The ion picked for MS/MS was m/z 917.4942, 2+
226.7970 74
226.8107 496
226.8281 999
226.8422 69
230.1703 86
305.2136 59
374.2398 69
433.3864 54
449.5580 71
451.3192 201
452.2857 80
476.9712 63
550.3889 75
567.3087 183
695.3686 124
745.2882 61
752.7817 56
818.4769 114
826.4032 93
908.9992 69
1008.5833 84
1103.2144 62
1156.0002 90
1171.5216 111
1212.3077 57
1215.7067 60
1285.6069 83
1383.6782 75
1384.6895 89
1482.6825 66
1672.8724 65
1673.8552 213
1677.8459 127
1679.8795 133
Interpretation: [TMTpro]-FDQMTEDLVK[TMTpro] (99%)
PTMs: a TMTpro tag on the N-terminus and a TMTpro tag on K10
Monoisotopic mass: 1832.9839 Da
Precursor mass error: -5.5 ppm
Species: Bdellovibrio bacteriovorus
Order not shown by the fragments: T5-D7
Ion assignments: 305.21 -> cleaved tag, 451.32 -> y1, 452.29 -> b1, 550.39 -> y2, 567.31 -> b2, 695.37 -> b3, 826.40 -> b4, 1008.58 -> y6, 1171.52 -> b7, 1383.68 -> b9, 1384.69 -> b9 isotope

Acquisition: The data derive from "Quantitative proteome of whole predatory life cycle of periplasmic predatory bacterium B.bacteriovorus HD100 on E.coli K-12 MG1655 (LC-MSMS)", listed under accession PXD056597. In terms of species, the sample is from Bdellovibrio bacteriovorus HD100. The sample: strain: HD100 and K-12 MG1655; material: cell pellet; genotype: wild type; medium: Ca/HEPES buffer. Protease used: trypsin. Spectra from Orbitrap Fusion Lumos.